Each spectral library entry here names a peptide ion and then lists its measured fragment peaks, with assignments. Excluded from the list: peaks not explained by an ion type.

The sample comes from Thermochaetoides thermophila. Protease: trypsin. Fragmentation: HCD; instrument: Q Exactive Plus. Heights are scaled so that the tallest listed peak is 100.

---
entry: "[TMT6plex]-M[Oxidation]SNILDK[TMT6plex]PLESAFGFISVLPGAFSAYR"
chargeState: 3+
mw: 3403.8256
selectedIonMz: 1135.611
mz: [120.08,175.12,230.17,377.20,638.87,743.94,771.37,808.46,868.43,887.49,919.47,961.03,981.52,989.53,1063.06,1063.57,1080.58,1114.28,1119.62,1120.12,1129.93,1163.12,1167.61,1204.15,1243.69,1269.20,1280.69,1471.29,1484.78,1631.84]
RelativeIntensity: [7.2,7.7,23.4,7.2,7.7,7.1,4.7,10.6,53.8,9.1,9.8,7.0,17.9,7.7,5.7,12.3,11.8,100.0,4.6,7.3,5.3,5.3,28.4,5.2,38.5,4.7,12.8,9.8,14.2,7.4]
ion: ["imm(F)","y1","intact tag","b1","b7^2+","b9^2+","y7","b10^2+","y8","b12^2+","b6","b13^2+","y9","b14^2+","b15^2+","b15^2+ isotope","y10","prec-64^3+","b16^2+","b16^2+ isotope","prec-17^3+","b17^2+","y11","b18-17^2+","y21^2+","b19^2+","y12","y25^2+","y14","y15"]
Certainty: very strong

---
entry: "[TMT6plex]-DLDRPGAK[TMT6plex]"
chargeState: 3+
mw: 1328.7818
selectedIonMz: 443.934
mz: [112.09,230.17,301.20,345.20,365.21,370.73,376.27,379.25,385.22,405.22,428.25,430.28,436.76,437.93,442.25,447.31,458.28,477.76,493.30,504.33,573.31,601.39,712.38,729.41,740.46,866.46,937.50]
RelativeIntensity: [8.6,41.8,22.3,29.5,41.2,7.4,29.2,42.2,2.4,3.3,3.2,6.1,5.1,6.8,2.0,24.5,25.6,3.5,41.6,63.5,65.9,100.0,35.5,3.0,2.6,4.5,2.3]
ion: ["imm(R-17)","intact tag","y4^2+","b1","b4^2+","y5-17^2+","y1","y5^2+","int. LDR","b5-17^2+","y6-17^2+","a2","y6^2+","prec-18^3+","b6^2+","y2","b2","b7^2+","y7^2+","y3","b3","y4","b4-17","b4","y5-17","b6-17","b7-17"]
Certainty: very strong

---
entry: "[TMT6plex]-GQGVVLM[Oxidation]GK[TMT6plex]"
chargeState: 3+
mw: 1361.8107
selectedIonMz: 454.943
mz: [185.16,213.16,230.17,258.67,261.13,282.16,287.19,290.67,315.21,347.21,376.27,387.25,415.25,433.30,444.28,472.27,516.33,543.34,571.34,580.33,629.42,642.41,670.41,693.42,728.49,755.49,783.49,792.48]
RelativeIntensity: [3.2,1.5,11.2,15.6,1.8,2.1,1.7,6.0,6.5,3.9,39.6,1.9,7.3,65.2,4.1,50.8,44.5,35.6,100.0,30.0,25.0,11.6,69.8,10.8,4.0,1.9,10.7,2.8]
ion: ["int. VL-28","int. VL","intact tag","y3-64^2+","int. LM[Oxidation]","y3-17^2+","b1","y3^2+","y4-64^2+","y4^2+","y1","a2","b2","y2","a3","b3","y3-64","a4","b4","y3","y4-64","a5","b5","y4","y5-64","a6","b6","y5"]
Certainty: very strong

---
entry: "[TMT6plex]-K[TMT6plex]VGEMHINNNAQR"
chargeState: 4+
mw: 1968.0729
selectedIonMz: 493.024
mz: [110.07,158.09,175.12,229.09,230.17,286.15,303.18,372.26,374.21,380.89,418.58,436.78,456.60,471.23,483.74,488.26,488.77,489.02,502.30,532.63,556.30,570.83,585.27,602.30,699.31,716.34,812.40,829.43,872.56,966.49,1003.60]
RelativeIntensity: [65.2,3.8,18.1,3.5,8.1,3.2,3.3,4.2,8.3,16.6,4.4,85.1,9.8,3.2,4.5,11.6,22.6,19.1,100.0,4.4,3.0,67.4,6.9,30.1,15.8,90.8,5.7,26.4,10.1,3.6,14.2]
ion: ["imm(H)","y1-17","y1","int. NN","intact tag","y2-17","y2","b3^2+","y3","b6^3+","b7^3+","b4^2+","b8^3+","y4-17","y8^2+","y4","prec-17^4+","prec-17^4+ isotope","b5^2+","b10^3+","b11^3+","b6^2+","y5-17","y5","y6-17","y6","y7-17","y7","b4","y8","b5"]
Certainty: very strong

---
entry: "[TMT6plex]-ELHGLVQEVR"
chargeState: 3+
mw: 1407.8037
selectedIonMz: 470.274
mz: [110.07,143.12,158.09,171.11,175.12,228.13,230.11,230.17,257.16,258.11,274.19,305.18,331.22,333.69,357.18,359.21,390.23,403.23,439.77,444.30,472.30,503.80,513.28,514.26,531.29,568.32,568.82,581.36,609.36,613.33,630.36,666.38,743.44,779.46,782.46,783.44,800.46,878.53]
RelativeIntensity: [83.8,7.1,6.6,3.7,25.8,5.0,2.7,29.2,5.6,4.4,38.6,83.6,6.4,100.0,5.9,40.8,21.0,13.1,7.8,16.1,87.4,4.9,5.9,10.5,59.8,2.6,2.7,6.0,14.6,2.9,73.7,29.0,26.2,9.1,4.6,4.9,74.8,4.1]
ion: ["imm(H)","int. GL-28","y1-17","int. GL","y1","int. VQ","int. QE-28","intact tag","y2-17","int. QE","y2","b3^2+","a1","b4^2+","int. VQE","b1","b5^2+","y3","b6^2+","a2","b2","b7^2+","y4-18","y4-17","y4","b8^2+","b8^2+ isotope","a3","b3","y5-17","y5","b4","y6","b5","y7-18","y7-17","y7","b6"]
Certainty: very strong